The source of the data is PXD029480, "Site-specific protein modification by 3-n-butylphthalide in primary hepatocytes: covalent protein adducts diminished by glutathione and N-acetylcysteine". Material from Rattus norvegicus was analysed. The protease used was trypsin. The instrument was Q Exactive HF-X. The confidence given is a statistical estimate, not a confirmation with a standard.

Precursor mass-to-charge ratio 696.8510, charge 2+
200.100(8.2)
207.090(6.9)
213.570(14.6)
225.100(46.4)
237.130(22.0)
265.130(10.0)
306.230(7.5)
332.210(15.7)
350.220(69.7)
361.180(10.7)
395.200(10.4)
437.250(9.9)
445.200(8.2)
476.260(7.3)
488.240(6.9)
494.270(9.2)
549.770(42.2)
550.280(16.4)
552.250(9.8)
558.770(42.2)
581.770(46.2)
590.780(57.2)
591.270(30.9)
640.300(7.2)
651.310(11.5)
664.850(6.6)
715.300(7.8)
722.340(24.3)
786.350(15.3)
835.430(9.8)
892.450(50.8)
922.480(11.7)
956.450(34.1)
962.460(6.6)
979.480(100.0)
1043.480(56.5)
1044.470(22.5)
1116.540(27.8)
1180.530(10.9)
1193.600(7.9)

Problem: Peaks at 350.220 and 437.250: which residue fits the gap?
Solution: The step is 87.030; serine (S) has residue mass 87.032 and matches it.

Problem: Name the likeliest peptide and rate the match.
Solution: IVHSGLAYTM(+15.99)ER [99%]

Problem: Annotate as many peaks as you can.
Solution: b3-H2O at 332.210 | b3 at 350.220 | internal HSGL at 395.200 | b4 at 437.250 | b5-H2O at 476.260 | b5 at 494.270 | y4 at 552.250 | y10-H2O²⁺ at 581.770 | y10²⁺ at 590.780 | y11²⁺ at 640.300 | y5-CH4SO at 651.310 | precursor-CH4SO²⁺ at 664.850 | y5 at 715.300 | y6 at 786.350 | y7-CH4SO at 835.430 | y8-CH4SO at 892.450 | y8 at 956.450 | y9-CH4SO at 979.480 | y9 at 1043.480 | y10-CH4SO at 1116.540 | y10 at 1180.530

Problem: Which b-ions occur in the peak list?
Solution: b3, b4 and b5.

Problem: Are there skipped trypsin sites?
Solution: No missed sites.

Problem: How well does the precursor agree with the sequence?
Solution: Theory gives m/z 696.8506; the error is then +0.5 ppm.

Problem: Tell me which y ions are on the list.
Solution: y4, y5, y6, y8, y9, y10 and y11.